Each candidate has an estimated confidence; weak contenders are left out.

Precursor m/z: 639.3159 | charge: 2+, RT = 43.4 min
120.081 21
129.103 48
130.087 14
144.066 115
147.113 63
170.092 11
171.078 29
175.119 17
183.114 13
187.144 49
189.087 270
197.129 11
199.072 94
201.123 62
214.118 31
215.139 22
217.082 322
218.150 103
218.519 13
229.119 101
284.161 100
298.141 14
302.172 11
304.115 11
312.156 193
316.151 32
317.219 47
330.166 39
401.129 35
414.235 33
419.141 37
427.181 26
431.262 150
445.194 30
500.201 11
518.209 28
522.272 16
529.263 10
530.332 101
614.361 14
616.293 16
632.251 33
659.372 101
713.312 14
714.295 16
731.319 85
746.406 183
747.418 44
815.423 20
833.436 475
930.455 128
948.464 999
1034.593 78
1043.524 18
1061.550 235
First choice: DTIDSSEVNVAK, near certain, 99%
PTMs: none; Molecular formula: C52H88N14O23; Calculated mass: 1276.6147 Da; Precursor mass error: +2.0 ppm; Cleavages seen: 10 of 11; Protein's organism: Homo sapiens; Observed mass: 1276.617 Da
Annotation: y1 147.113; y2 218.150; y3 317.219; y4 431.262; y5 530.332; y6 659.372; y7 746.406; y8 833.436; y9 948.464; y10 1061.550; b2 217.082; b3 330.166; b4 445.194; y1-H2O 129.103; y1-NH3 130.087; y2-NH3 201.123; y4-NH3 414.235; y8-H2O 815.423; y9-H2O 930.455; y10-H2O(2+) 522.272; b2-H2O 199.072; b3-H2O 312.156; b4-H2O 427.181; a2 189.087; a3 302.172; int. TI-CO 187.144; int. TI-H2O 197.129; int. VN 214.118; int. TI 215.139; int. ID 229.119; int. IDS-H2O 298.141; int. SSE 304.115; int. IDS 316.151; int. DSSE 419.141

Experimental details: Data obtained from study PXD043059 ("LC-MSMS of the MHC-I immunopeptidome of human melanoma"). The sample originates from Homo sapiens. Conditions of this sample: extract: MHC class I immunoprecipitated peptides. No enzymatic digestion preceded the measurement of these peptides. Recorded on orbitrap.